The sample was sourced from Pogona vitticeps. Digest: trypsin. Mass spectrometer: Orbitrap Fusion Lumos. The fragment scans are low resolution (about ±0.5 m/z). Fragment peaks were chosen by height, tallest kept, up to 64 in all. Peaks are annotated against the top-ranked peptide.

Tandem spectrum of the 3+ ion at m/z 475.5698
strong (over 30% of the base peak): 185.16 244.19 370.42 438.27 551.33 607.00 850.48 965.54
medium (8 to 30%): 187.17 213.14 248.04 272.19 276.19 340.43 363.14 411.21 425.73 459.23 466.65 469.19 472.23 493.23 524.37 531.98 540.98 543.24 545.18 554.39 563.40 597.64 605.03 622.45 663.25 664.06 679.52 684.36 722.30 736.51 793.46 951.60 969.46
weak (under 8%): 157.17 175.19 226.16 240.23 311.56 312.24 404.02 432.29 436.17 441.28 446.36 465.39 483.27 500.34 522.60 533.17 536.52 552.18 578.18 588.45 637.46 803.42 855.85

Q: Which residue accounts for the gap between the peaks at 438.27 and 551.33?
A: The gap comes to 113.06. The residue that fits is leucine or isoleucine (L/I), residue mass 113.08.

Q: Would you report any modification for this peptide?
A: Yes, carbamidomethylation on C4.

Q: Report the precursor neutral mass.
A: The neutral mass is 1423.688 Da, from (m/z − 1.00728) × 3.

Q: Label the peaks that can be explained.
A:
mz,ion
244.19,y2
438.27,y4
551.33,y5
276.19,y5++
622.45,y6
679.52,y7
340.43,y7++
736.51,y8
793.46,y9
850.48,y10
425.73,y10++
965.54,y11
483.27,y11++
563.40,y12++
607.00,y13++
663.25,y14++
213.14,b2
803.42,b9
226.16,y2-H2O
363.14,y3-H2O
554.39,y12-H2O++
969.46,b11-H2O
185.16,a2
272.19,a3
432.29,a4
552.18,y5 isotope

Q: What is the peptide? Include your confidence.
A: {"VISC[Carbamidomethyl]DGGGGALGHPK": "99%"}

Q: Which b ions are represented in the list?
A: b2 and b9.